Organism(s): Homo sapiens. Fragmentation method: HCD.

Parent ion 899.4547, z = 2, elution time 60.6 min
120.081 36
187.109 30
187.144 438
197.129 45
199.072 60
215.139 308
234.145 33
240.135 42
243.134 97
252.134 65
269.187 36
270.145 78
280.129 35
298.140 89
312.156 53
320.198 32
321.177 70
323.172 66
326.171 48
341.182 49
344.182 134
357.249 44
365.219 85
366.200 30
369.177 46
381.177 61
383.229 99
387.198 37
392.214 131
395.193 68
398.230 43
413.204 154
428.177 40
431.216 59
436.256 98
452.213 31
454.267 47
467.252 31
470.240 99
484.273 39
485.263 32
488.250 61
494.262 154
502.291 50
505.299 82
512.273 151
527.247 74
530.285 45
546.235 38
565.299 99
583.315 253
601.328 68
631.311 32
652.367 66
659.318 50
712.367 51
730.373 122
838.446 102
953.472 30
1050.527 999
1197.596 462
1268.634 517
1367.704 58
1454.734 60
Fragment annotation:
120.081 F immonium
187.109 int SV
187.144 a2
197.129 b2-H2O
215.139 b2
234.145 y2
243.134 int LE
321.177 y3
326.171 b3-H2O
344.182 b3
392.214 y4
413.204 b4-H2O
431.216 b4
502.291 a5
505.299 y5
512.273 b5-H2O
530.285 b5
546.235 int FPDW
583.315 b6-H2O
652.367 y6
659.318 int PDWFI
730.373 b7-H2O
838.446 y7
953.472 y8
1050.527 y9
1197.596 y10
1268.634 y11
1367.704 y12
1454.734 y13
Ranked matches:
1. TLESVAFPDWFIASSK (prob. 99%)
Modifications: none
Molecular formula: C85H124N18O25
Intensity explained: 69%
Protein: Interleukin-36 gamma (IL36G, Q9NZH8)
Location: 129-144
Organism: Homo sapiens
Residues whose order the peaks leave open: T1-L2, S15-K16